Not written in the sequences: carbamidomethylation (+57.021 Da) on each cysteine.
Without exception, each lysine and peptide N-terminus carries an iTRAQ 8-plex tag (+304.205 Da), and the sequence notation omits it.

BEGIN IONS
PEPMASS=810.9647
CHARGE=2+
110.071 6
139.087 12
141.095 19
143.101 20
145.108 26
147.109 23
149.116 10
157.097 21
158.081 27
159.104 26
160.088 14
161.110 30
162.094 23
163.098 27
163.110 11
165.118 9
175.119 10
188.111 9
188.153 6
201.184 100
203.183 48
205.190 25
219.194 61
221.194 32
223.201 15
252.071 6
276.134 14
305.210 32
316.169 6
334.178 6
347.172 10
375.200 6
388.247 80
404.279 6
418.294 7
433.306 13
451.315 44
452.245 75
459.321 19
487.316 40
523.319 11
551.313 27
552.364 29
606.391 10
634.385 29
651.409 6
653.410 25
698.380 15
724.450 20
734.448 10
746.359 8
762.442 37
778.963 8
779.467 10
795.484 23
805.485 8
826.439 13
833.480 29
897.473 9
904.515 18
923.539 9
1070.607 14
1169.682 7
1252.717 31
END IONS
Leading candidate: M[Oxidation]VFQAATTK, 99%
PTMs: oxidation on M1 | Formula: C58[13C]14H121N17[15N]2O20S | Precursor mass error: -1.1 ppm | Explained intensity: 40% | Bonds covered: 8 of 8 | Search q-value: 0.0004 | Organism: Phaeodactylum tricornutum | Residues whose order the peaks leave open: none
What each peak is: 305.210 = intact tag, 347.172 = FQA internal, 375.200 = VFQ internal, 433.306 = y1-H2O+, 451.315 = y1+, 452.245 = b1+, 487.316 = b2-CH4SO+, 523.319 = a2+, 551.313 = b2+, 552.364 = y2+, 634.385 = b3-CH4SO+, 653.410 = y3+, 698.380 = b3+, 724.450 = y4+, 762.442 = b4-CH4SO+, 778.963 = precursor-CH4SO++, 779.467 = precursor-CH4SO++ isotope, 795.484 = y5+, 826.439 = b4+, 833.480 = b5-CH4SO+, 897.473 = b5+, 904.515 = b6-CH4SO+, 923.539 = y6+, 1070.607 = y7+, 1169.682 = y8+

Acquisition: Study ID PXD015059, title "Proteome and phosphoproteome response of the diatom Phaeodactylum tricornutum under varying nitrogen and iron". Organism of origin: Phaeodactylum tricornutum. Experimental condition: material: cells. Protease used: trypsin. MS used: LTQ Orbitrap Velos.